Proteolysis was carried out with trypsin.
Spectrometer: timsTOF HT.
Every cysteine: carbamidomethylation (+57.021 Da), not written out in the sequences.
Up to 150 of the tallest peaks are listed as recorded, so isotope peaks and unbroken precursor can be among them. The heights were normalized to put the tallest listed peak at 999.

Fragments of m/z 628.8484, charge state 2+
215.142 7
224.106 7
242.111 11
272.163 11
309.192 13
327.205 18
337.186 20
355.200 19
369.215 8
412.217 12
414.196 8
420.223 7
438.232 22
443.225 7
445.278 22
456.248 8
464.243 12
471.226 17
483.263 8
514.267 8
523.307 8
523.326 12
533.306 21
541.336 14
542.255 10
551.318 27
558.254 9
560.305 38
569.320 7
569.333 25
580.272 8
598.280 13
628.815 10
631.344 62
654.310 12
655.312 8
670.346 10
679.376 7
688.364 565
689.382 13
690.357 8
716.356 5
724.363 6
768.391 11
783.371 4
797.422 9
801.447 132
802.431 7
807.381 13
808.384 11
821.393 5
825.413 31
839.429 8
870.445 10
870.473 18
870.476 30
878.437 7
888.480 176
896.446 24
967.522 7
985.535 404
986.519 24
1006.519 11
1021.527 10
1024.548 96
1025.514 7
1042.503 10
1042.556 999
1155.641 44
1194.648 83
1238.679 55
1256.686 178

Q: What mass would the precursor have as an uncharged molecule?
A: The value is 1255.682 Da, the product of (m/z − 1.00728) and 2.

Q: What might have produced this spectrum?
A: TIGPSLGADNIAK (prob. 0.99)

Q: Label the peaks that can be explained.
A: y4 = 445.278, y5 = 560.305, y6 = 631.344, y7 = 688.364, y8 = 801.447, y9 = 888.480, y10 = 985.535, y11 = 1042.556, y12 = 1155.641, b2 = 215.142, b3 = 272.163, b4 = 369.215, b5 = 456.248, b6 = 569.333, y9-H2O = 870.473, y10-H2O = 967.522, y11-H2O = 1024.548, y12-H2O 2+ = 569.320, b5-H2O = 438.232, b6-H2O = 551.318, b8-H2O = 679.376, b11-H2O = 1021.527, a6 = 541.336, parent = 1256.686, internal-IGPS = 355.200, internal-ADNI = 414.196

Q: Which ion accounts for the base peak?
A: Ion y11 is the peak at m/z 1042.556: the last 11 residues (GPSLGADNIAK), charge 1+.

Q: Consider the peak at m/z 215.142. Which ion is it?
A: The signal at m/z 215.142 is annotated b2: the first 2 residues (TI), charge 1+.

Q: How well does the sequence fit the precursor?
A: Calculated m/z 628.8459 implies an error of +4.0 ppm.